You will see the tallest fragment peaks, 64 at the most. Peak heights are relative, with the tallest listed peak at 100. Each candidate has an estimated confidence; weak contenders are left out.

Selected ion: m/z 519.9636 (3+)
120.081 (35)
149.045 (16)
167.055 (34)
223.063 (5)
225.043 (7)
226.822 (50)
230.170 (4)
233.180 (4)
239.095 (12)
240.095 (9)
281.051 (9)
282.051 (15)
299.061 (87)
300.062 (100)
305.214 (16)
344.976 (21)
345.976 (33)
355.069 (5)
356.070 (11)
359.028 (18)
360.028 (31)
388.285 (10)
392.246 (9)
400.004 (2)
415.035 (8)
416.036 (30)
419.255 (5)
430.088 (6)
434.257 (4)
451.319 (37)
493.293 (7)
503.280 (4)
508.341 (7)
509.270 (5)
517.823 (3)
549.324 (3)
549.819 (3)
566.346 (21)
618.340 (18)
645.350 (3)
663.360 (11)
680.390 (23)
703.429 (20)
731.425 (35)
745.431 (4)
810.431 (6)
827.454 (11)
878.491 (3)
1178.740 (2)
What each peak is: 451.32: y1 +K[TMTpro]; 566.35: y2 +D; 680.39: y3 +N; 827.45: y4 +F; 392.25: b1 +[TMTpro]-S; 618.34: b3 +Q[Deamidated]P; 731.43: b4 +I; 878.49: b5 +F; 549.32: y2-NH3; 663.36: y3-NH3; 810.43: y4-NH3; 503.28: b2-H2O; 493.29: a2; 703.43: a4; 120.08: imm(F); 305.21: tag ion
Likeliest peptide: [TMTpro]-SQ[Deamidated]PIFNDK[TMTpro]
Posterior probability: 99%
Elemental formula: C58[13C]14H114N12[15N]4O21 | Calculated monoisotopic mass: 1556.8696 Da | Mass error: -0.4 ppm | Intensity explained: 31% | Bonds covered: 6 of 7 | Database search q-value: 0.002 | Measured neutral mass: 1556.869 Da

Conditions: Cleavage enzyme: trypsin. Data were collected on Orbitrap Fusion Lumos.